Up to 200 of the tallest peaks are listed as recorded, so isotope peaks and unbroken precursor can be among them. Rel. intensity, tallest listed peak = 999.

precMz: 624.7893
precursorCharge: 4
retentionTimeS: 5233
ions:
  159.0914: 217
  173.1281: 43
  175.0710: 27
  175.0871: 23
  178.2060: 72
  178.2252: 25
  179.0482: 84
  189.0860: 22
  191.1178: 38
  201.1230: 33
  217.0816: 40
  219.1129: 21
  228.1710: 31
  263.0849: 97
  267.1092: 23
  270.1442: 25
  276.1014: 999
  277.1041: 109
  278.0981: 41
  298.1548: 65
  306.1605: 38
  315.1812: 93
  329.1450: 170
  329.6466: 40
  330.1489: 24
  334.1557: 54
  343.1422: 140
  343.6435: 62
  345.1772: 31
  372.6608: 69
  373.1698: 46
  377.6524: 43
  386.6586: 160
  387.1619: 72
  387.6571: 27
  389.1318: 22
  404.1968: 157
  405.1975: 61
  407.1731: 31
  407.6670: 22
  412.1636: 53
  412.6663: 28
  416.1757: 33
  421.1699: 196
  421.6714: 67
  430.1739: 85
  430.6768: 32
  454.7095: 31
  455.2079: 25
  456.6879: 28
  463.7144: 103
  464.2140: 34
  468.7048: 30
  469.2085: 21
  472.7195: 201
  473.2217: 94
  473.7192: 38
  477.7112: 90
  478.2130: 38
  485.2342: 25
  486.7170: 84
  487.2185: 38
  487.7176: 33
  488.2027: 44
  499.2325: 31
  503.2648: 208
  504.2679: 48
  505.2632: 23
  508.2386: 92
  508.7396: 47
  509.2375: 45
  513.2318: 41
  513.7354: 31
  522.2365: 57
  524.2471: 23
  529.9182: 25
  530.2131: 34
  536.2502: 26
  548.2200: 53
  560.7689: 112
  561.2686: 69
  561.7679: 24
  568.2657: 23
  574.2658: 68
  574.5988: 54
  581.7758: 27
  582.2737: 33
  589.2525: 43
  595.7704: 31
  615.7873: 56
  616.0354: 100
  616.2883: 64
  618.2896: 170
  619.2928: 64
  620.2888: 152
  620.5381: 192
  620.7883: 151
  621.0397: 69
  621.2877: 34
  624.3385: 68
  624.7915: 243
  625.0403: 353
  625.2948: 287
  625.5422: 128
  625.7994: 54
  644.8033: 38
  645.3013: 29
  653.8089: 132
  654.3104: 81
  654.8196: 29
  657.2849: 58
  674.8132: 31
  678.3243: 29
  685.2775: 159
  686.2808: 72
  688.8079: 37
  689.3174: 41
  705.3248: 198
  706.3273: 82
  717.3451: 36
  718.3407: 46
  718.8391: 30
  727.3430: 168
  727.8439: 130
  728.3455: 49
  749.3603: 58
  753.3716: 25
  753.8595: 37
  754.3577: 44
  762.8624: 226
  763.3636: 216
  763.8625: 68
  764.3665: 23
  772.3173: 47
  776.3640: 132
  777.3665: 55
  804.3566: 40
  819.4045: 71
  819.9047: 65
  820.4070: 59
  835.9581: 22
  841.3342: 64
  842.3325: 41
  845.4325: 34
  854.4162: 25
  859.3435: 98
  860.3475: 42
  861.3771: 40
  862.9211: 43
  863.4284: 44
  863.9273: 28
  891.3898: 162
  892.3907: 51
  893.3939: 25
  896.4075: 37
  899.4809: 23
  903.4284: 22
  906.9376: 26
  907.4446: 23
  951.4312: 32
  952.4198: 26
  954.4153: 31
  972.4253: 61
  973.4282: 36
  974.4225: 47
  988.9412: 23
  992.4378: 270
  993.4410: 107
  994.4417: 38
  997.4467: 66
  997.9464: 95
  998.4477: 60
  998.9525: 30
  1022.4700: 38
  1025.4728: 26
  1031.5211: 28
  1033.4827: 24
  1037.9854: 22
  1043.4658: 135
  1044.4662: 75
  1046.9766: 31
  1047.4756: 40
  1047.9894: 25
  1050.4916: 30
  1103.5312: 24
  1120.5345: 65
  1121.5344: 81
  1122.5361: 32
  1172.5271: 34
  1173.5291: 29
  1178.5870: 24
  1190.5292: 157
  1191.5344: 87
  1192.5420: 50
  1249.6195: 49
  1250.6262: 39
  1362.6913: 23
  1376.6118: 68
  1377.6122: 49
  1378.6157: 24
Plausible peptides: {"C(+39.99)FKEHSSLAFWKTDASDVKPC(+57.02)": "moderate"}
Measured neutral mass: 2495.128 Da
Peaks accounted for: 159.0914: immonium W, 173.1281: SL-CO internal, 175.0710: SS internal, 179.0482: y(1), 189.0860: TD-CO internal, 191.1178: AF-CO internal, 201.1230: SL internal, 217.0816: TD internal, 219.1129: AF internal, 228.1710: VK internal, 263.0849: a(2), 267.1092: EH internal, 276.1014: y(2), 277.1041: y(2) M+1, 306.1605: FW-CO internal, 315.1812: WK internal, 334.1557: FW internal, 343.1422: b(5) 2+, 343.6435: b(5) 2+ M+1, 345.1772: KTD internal, 373.1698: ASDV internal, 377.6524: b(6)-H2O 2+, 386.6586: b(6) 2+, 387.1619: b(6) 2+ M+1, 389.1318: DASD internal, 404.1968: y(3), 405.1975: y(3) M+1, 421.1699: b(7)-H2O 2+, 421.6714: b(7)-H2O 2+ M+1, 430.1739: b(7) 2+, 430.6768: b(7) 2+ M+1, 477.7112: b(8)-H2O 2+, 478.2130: b(8)-H2O 2+ M+1, 485.2342: y(12) 3+, 486.7170: b(8) 2+, 487.2185: b(8) 2+ M+1, 487.7176: b(8) 2+ M+2, 503.2648: y(4), 504.2679: y(4) M+1, 513.2318: b(9)-H2O 2+, 513.7354: b(9)-H2O 2+ M+1, 522.2365: b(9) 2+, 530.2131: b(4)-H2O, 548.2200: b(4), 560.7689: y(10) 2+, 561.2686: y(10) 2+ M+1, 561.7679: y(10) 2+ M+2, 574.2658: b(14) 3+, 574.5988: b(14) 3+ M+1, 595.7704: b(10) 2+, 618.2896: y(5), 619.2928: y(5) M+1, 620.2888: prec-H2O 4+, 620.5381: prec-NH3 4+, 620.7883: prec-NH3 4+ M+1, 621.0397: prec-NH3 4+ M+2, 621.2877: prec-NH3 4+ M+3, 624.7915: prec 4+, 625.0403: prec 4+ M+1, 625.2948: prec 4+ M+2, 625.5422: prec 4+ M+3, 644.8033: y(11)-H2O 2+, 645.3013: y(11)-H2O 2+ M+1, 653.8089: y(11) 2+, 654.3104: y(11) 2+ M+1, 657.2849: a(5), 685.2775: b(5), 686.2808: b(5) M+1, 688.8079: b(11) 2+, 705.3248: y(6), 706.3273: y(6) M+1, 718.3407: y(12)-H2O 2+, 718.8391: y(12)-H2O 2+ M+1, 727.3430: y(12) 2+, 727.8439: y(12) 2+ M+1, 728.3455: y(12) 2+ M+2, 753.8595: y(13)-H2O 2+, 754.3577: y(13)-H2O 2+ M+1, 762.8624: y(13) 2+, 763.3636: y(13) 2+ M+1, 763.8625: y(13) 2+ M+2, 764.3665: y(13) 2+ M+3, 776.3640: y(7), 777.3665: y(7) M+1, 819.4045: y(14) 2+, 819.9047: y(14) 2+ M+1, 820.4070: y(14) 2+ M+2, 841.3342: b(7)-H2O, 842.3325: b(7)-H2O M+1, 859.3435: b(7), 860.3475: b(7) M+1, 862.9211: y(15) 2+, 863.4284: y(15) 2+ M+1, 863.9273: y(15) 2+ M+2, 891.3898: y(8), 892.3907: y(8) M+1, 893.3939: y(8) M+2, 896.4075: b(15) 2+, 954.4153: b(8)-H2O, 972.4253: b(8), 973.4282: b(8) M+1, 974.4225: y(9)-H2O, 992.4378: y(9), 993.4410: y(9) M+1, 994.4417: y(9) M+2, 997.4467: b(17) 2+, 997.9464: b(17) 2+ M+1, 998.4477: b(17) 2+ M+2, 998.9525: b(17) 2+ M+3, 1043.4658: b(9), 1044.4662: b(9) M+1, 1046.9766: b(18) 2+, 1047.4756: b(18) 2+ M+1, 1103.5312: y(19) 2+, 1120.5345: y(10), 1121.5344: y(10) M+1, 1122.5361: y(10) M+2, 1172.5271: b(10)-H2O, 1173.5291: b(10)-H2O M+1, 1190.5292: b(10), 1191.5344: b(10) M+1, 1192.5420: b(10) M+2, 1376.6118: b(11), 1377.6122: b(11) M+1, 1378.6157: b(11) M+2

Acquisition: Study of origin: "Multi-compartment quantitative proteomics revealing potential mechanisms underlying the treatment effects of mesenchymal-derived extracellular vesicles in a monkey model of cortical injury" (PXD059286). This one is from Macaca mulatta. Recorded for this sample: material: depleted plasma; health: cortical injury of primary motor cortex; time: 14 days after injury (before second infusion). The proteins had been digested by trypsin. Spectra were recorded on Orbitrap Fusion Lumos using HCD fragmentation.